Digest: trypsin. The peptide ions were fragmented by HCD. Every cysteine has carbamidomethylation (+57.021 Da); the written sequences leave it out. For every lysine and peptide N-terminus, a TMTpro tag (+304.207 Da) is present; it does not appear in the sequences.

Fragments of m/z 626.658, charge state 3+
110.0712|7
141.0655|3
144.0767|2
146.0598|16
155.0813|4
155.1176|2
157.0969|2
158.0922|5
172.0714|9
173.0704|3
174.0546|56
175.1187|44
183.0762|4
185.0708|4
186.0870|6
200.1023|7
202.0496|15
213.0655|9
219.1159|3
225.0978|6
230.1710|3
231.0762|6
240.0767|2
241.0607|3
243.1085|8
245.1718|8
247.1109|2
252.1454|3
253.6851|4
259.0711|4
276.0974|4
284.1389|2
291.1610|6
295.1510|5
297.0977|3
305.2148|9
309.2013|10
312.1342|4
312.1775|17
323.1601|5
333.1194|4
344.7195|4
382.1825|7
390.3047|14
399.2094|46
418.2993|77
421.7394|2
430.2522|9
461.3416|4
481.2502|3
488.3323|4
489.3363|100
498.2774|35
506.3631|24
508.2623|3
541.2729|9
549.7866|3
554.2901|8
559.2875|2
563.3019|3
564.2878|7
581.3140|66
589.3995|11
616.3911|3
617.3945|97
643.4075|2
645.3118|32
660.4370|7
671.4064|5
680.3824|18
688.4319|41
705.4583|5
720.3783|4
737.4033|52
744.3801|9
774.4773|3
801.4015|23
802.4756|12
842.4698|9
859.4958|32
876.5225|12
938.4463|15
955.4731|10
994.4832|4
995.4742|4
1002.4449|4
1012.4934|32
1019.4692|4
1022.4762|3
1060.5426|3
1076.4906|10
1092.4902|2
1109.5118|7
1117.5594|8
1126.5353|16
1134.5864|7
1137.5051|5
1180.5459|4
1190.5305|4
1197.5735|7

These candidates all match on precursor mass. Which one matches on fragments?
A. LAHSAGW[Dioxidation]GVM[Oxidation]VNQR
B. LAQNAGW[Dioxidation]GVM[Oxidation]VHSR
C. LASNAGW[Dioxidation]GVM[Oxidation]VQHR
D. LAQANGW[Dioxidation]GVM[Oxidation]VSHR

D, LAQANGW[Dioxidation]GVM[Oxidation]VSHR. The counts of b and y ions that match are 3 for A, 15 for B, 4 for C and 18 for D.

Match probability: 0.90
Matched peaks:
b2+: 489.3363
b3+: 617.3945
b1+: 418.2993
y5-CH4SO+: 581.3140
y7-CH4SO+: 737.4033
y3+: 399.2094
y1+: 175.1187
b4+: 688.4319
y4+: 498.2774
b6+: 859.4958
y5+: 645.3118
y9-CH4SO+: 1012.4934
y7+: 801.4015
y6-CH4SO+: 680.3824
y2+: 312.1775
y10-CH4SO+: 1126.5353
a1+: 390.3047
b5+: 802.4756
a3+: 589.3995
y9+: 1076.4906
y8-CH4SO+: 955.4731
y6+: 744.3801
b6-NH3+: 842.4698
tag ion: 305.2148
int(NG): 172.0714
b8-NH3+: 1117.5594
int(ANG): 243.1085
int(AQ): 200.1023
y3-NH3+: 382.1825
b8+: 1134.5864
y11-CH4SO+: 1197.5735
H immonium: 110.0712
a4+: 660.4370
y5-CH4SO++: 291.1610
int(AN): 186.0870
int(SH): 225.0978
y5++: 323.1601
y1-NH3+: 158.0922
b4-NH3+: 671.4064
y2-NH3+: 295.1510
int(GW[Dioxidation]): 276.0974
a2+: 461.3416
y10+: 1190.5305
y8+: 1019.4692
int(GW[Dioxidation]G): 333.1194
y8-NH3+: 1002.4449
int(VM[Oxidation]-CO): 219.1159
a5+: 774.4773
y4-NH3+: 481.2502
b7-NH3+: 1060.5426
int(VM[Oxidation]): 247.1109
int(GV): 157.0969
int(NG-CO): 144.0767